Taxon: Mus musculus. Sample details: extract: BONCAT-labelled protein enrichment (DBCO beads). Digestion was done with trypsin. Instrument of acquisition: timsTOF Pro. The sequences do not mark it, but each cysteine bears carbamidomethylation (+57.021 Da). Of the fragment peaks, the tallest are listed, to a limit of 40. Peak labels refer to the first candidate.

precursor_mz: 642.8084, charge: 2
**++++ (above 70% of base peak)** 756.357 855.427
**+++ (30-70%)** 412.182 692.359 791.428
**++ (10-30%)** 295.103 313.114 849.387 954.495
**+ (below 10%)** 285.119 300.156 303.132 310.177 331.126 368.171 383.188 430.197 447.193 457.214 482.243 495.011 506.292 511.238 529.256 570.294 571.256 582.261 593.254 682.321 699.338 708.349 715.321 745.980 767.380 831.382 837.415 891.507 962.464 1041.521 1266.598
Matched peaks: 310.177: y2 +YK | 457.214: y3 +M(+15.99) | 570.294: y4 +L | 699.338: y5 +E | 756.357: y6 +G | 855.427: y7 +V | 954.495: y8 +V | 1041.521: y9 +S | 331.126: b4 | 430.197: b5 +V | 529.256: b6 +V | 715.321: b8 +GE | 682.321: y5-NH3 | 692.359: y6-CH4SO | 791.428: y7-CH4SO | 837.415: y7-H2O | 313.114: b4-H2O | 412.182: b5-H2O | 303.132: a4 | 300.156: internal-GEL | 447.193: internal-GELM(+15.99)
Interpretation: (+27.99)-GTGSVVGELM(+15.99)YK (very likely)
Modified residues: formylation on the N-terminus and oxidation on M10 | Molecular formula: C55H89N13O20S | Calculated monoisotopic mass: 1283.6068 Da | Precursor error: -3.5 ppm | Matched intensity: 83% | Backbone bonds with an ion: 8 of 11 | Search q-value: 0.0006 | Source protein: Electrogenic aspartate/glutamate antiporter SLC25A12, mitochondrial (Slc25a12, Q8BH59) | Observed mass: 1283.602 Da | Order taken from the database: G1-G3, Y11-K12